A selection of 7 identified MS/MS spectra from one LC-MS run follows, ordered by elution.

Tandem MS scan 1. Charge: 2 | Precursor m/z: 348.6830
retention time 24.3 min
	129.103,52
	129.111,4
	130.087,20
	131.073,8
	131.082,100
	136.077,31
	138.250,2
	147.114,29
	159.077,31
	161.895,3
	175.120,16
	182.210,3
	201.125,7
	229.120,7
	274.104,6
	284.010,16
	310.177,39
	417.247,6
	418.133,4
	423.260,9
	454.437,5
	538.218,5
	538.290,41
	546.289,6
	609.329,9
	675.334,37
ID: SADLYK, probability 99%
Assigned peaks: y1-H2O at 129.103, y1-NH3 at 130.087, a2 at 131.082, imm(Y) at 136.077, y1 at 147.114, b2 at 159.077, internal DL-CO at 201.125, internal DL at 229.120, b3 at 274.104, y2 at 310.177, y3 at 423.260, y4 at 538.290, y5 at 609.329

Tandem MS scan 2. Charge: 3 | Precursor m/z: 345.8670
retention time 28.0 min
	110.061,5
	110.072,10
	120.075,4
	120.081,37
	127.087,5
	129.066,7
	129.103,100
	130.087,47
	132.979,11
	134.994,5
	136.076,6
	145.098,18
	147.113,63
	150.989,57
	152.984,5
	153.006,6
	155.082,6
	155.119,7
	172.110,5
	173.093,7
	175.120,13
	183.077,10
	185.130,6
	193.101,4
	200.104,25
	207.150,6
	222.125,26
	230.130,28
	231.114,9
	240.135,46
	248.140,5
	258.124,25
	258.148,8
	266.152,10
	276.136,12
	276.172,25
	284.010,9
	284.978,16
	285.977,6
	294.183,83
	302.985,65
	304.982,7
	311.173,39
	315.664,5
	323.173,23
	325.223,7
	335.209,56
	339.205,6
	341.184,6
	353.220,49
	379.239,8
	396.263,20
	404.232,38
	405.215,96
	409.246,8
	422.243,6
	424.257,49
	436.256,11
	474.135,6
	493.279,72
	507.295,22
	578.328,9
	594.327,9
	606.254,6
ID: EKLATAQFK, probability 99%
Assigned peaks: imm(F) at 120.081, y1-H2O at 129.103, y1-NH3 at 130.087, internal AT-CO at 145.098, y1 at 147.113, internal AT-H2O at 155.082, internal AQ-CO at 172.110, internal AT at 173.093, internal LA at 185.130, internal AQ at 200.104, b2-H2O at 240.135, internal QF-CO at 248.140, b2 at 258.148, internal QF at 276.136, y2-H2O at 276.172, y2 at 294.183, b3-H2O at 353.220, y3-H2O at 404.232, y3-NH3 at 405.215, y3 at 422.243, b4-H2O at 424.257, y4 at 493.279, y5 at 594.327

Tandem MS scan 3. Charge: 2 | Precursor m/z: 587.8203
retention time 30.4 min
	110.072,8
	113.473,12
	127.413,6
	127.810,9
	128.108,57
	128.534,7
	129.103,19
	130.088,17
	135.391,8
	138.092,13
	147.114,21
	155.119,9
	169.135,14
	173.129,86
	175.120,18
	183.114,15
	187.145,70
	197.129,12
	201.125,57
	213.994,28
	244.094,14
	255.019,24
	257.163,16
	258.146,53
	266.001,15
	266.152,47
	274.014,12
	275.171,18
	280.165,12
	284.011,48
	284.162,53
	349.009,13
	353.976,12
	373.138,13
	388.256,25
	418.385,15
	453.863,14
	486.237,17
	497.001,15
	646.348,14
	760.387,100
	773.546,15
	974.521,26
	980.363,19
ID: VTTINQ[Deamidated]EIQK, probability 90%; else VTTIN[Deamidated]QEIQK, probability 10%
Assigned peaks (first sequence): y1-H2O at 129.103, y1-NH3 at 130.088, y1 at 147.114, a2 at 173.129, b2-H2O at 183.114, b2 at 201.125, internal NQ[Deamidated] at 244.094, y2-H2O at 257.163, y2-NH3 at 258.146, y2 at 275.171, b3-H2O at 284.162, internal NQ[Deamidated]E at 373.138, y3 at 388.256, y5 at 646.348, y6 at 760.387, y8 at 974.521

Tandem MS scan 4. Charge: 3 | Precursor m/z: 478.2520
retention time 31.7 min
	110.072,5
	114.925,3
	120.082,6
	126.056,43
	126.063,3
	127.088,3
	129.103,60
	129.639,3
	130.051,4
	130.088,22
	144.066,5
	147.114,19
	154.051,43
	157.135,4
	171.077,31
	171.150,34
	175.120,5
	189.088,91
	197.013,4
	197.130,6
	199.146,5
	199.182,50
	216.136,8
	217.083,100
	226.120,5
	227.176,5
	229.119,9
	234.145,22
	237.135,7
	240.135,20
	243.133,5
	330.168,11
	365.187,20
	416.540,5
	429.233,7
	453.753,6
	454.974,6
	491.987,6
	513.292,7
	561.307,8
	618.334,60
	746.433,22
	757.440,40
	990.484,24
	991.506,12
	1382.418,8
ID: SEIIDEKGPVMSK, probability 99%
Assigned peaks: y1-H2O at 129.103, y1-NH3 at 130.088, y1 at 147.114, a2 at 189.088, internal PV at 197.130, internal II-CO at 199.182, y2-H2O at 216.136, b2 at 217.083, internal II at 227.176, internal ID at 229.119, y2 at 234.145, internal EI at 243.133, b3 at 330.168, y3 at 365.187, y8-H2O^2+ at 429.233, y5 at 561.307, y6 at 618.334, y7 at 746.433, y9 at 990.484

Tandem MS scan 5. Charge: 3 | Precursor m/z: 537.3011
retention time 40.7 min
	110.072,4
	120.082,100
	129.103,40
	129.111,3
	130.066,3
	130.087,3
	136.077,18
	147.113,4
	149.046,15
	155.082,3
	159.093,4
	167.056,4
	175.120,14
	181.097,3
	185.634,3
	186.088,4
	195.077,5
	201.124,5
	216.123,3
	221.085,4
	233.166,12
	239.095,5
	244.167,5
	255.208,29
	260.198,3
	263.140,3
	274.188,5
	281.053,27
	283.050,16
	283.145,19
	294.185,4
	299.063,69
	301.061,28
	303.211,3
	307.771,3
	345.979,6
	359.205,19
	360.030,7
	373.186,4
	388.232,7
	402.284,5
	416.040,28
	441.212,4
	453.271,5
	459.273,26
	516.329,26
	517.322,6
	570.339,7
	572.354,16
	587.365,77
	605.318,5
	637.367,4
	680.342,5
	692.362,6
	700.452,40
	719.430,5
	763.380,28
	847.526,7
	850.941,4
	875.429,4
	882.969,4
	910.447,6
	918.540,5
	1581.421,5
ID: KTNNFSAFLANVRK, probability 99%
Assigned peaks: imm(F) at 120.082, y1-H2O at 129.103, y1-NH3 at 130.087, y1 at 147.113, y5^2+ at 294.185, y2 at 303.211, b7-H2O^2+ at 373.186, y3 at 402.284, b4-NH3 at 441.212, y4 at 516.329, y5-NH3 at 570.339, y5 at 587.365, y6 at 700.452, b7 at 763.380, y7 at 847.526, b8 at 910.447, y8 at 918.540

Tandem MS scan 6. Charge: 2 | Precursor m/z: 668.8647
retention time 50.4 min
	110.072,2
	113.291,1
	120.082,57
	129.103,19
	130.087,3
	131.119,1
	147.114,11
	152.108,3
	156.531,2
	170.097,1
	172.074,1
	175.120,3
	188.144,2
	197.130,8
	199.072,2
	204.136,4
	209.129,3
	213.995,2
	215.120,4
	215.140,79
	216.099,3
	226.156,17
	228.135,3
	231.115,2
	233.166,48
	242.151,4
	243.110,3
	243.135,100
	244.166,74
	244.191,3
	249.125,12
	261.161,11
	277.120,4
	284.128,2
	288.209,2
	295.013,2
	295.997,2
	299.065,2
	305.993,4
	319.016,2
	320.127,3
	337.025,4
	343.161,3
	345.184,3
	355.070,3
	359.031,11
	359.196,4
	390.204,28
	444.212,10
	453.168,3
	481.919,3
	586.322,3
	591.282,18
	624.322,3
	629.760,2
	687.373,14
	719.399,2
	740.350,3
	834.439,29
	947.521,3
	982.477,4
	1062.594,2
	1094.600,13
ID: LQ[Deamidated]FIFTNIDPK, probability 99%
Assigned peaks: imm(F) at 120.082, y1-H2O at 129.103, y1-NH3 at 130.087, y1 at 147.114, a2 at 215.140, internal TN at 216.099, y2-H2O at 226.156, internal NI at 228.135, internal FT-H2O at 231.115, internal FI-CO at 233.166, b2 at 243.135, y2 at 244.166, internal FT at 249.125, internal FI at 261.161, internal Q[Deamidated]F at 277.120, internal NID at 343.161, y3 at 359.196, b3 at 390.204, internal TNID at 444.212, y5 at 586.322, y6 at 687.373, y7 at 834.439, y8 at 947.521, y9 at 1094.600

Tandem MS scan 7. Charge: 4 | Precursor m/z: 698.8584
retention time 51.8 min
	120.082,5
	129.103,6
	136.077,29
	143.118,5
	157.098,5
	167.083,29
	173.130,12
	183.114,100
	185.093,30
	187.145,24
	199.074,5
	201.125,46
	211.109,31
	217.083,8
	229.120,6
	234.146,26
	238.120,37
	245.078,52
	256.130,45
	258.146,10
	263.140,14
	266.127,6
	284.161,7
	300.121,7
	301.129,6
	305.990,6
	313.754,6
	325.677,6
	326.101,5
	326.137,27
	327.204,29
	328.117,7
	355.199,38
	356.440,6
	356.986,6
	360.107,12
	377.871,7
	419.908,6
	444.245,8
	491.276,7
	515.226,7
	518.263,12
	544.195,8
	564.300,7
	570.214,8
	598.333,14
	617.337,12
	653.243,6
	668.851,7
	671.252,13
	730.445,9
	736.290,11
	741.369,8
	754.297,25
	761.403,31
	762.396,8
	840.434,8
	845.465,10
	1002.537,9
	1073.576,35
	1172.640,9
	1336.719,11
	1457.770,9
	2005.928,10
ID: EVDEDTTVTIPSAVYVAQLYHQVSK, probability 90%
Assigned peaks: y1-H2O at 129.103, imm(Y) at 136.077, a2 at 201.125, b2-H2O at 211.109, b2 at 229.120, y2 at 234.146, internal PSA-H2O at 238.120, internal PSA at 256.130, internal SAV at 258.146, b3-H2O at 326.137, internal PSAV at 355.199, internal DED at 360.107, y4-NH3 at 444.245, internal PSAVY at 518.263, b5-H2O at 570.214, y5 at 598.333, b6-H2O at 671.252, y6 at 761.403, y15^2+ at 845.465, y8 at 1002.537, y9 at 1073.576, y10 at 1172.640

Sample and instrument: Taxon: Homo sapiens. Proteins were subjected to digestion with trypsin. The technique used to fragment the peptides was HCD.